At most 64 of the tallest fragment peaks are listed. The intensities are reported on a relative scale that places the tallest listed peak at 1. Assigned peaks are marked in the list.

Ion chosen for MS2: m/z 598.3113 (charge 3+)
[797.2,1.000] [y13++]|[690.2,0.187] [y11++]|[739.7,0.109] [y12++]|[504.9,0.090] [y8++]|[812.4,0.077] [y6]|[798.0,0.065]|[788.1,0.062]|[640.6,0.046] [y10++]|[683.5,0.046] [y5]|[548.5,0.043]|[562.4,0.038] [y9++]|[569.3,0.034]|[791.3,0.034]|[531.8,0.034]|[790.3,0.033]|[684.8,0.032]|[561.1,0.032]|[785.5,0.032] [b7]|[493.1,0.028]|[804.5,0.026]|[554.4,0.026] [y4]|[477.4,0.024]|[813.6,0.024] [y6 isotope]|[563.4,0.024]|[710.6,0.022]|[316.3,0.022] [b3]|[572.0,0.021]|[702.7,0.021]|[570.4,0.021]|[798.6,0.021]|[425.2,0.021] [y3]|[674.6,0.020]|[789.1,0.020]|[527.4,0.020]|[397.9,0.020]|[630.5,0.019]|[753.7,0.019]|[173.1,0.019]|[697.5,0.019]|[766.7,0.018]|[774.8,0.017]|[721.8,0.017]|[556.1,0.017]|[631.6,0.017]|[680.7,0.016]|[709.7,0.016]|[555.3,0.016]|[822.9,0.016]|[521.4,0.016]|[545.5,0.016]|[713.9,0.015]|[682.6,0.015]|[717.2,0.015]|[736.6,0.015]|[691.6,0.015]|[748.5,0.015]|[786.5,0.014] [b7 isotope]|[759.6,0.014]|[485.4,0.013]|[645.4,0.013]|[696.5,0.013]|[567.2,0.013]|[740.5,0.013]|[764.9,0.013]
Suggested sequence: SIDVVRDPVEEELHR, probability 0.99
Mods: none
Precursor error: +0.3 ppm
Share of listed intensity explained: 61%
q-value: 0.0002
Protein's organism: Gallus gallus
Observed mass: 1791.912 Da
Order not fixed by the main ion series: S1-I2, P8-V9, L13-R15

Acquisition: The sample was obtained from Gallus gallus. Sample conditions: material: spermatozoa. Proteins were cut into peptides with trypsin. MS/MS acquired on LTQ Orbitrap Velos. Expect fragment mass errors of up to 0.5 m/z.